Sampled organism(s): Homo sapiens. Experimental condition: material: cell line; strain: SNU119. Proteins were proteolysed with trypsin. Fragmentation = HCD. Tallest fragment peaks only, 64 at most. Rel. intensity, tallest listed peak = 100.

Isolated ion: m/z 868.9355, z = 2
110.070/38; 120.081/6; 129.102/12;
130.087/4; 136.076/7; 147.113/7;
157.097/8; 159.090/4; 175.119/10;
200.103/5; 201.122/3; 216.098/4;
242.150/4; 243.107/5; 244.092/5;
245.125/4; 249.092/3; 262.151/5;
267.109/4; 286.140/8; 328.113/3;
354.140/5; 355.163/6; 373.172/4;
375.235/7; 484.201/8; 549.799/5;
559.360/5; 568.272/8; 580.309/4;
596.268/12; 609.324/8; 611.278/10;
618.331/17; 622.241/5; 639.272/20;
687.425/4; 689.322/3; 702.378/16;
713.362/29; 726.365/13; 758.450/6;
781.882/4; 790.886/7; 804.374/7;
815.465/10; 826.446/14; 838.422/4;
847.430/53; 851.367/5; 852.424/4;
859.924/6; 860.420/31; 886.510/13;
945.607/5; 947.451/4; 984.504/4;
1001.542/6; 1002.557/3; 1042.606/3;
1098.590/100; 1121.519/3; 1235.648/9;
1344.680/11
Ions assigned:
y1: 175.119
y2: 262.151
y3: 375.235
y5: 559.360
y7: 758.450
y8: 886.510
y9: 1001.542
y10: 1098.590
y10++: 549.799
y11: 1235.648
y11++: 618.331
y13++: 726.365
y14++: 790.886
b1: 157.097
b2: 286.140
b3: 373.172
b5: 639.272
b14++: 781.882
y2-NH3: 245.125
y9-NH3: 984.504
y11-H2O++: 609.324
b3-H2O: 355.163
b4-H2O: 484.201
a1: 129.102
a5: 611.278
precursor-H2O++: 859.924
precursor-NH3++: 860.420
internal-QA: 200.103
internal-LS: 201.122
internal-DQ-CO: 216.098
internal-DQ: 244.092
internal-EH: 267.109
internal-SEH: 354.140
imm(H): 110.070
Peptide call: [Carbamyl]-LESEHPDQAQAILSR
Reliability: 99%
Could also be: none
Chemical formula: C72H117N23O27 | Calculated mass: 1735.8489 Da | Error: +4.3 ppm | Intensity explained: 61% | Species: Homo sapiens | Precursor neutral mass: 1735.856 Da | Residues whose order the peaks leave open: A9-Q10, A11-I12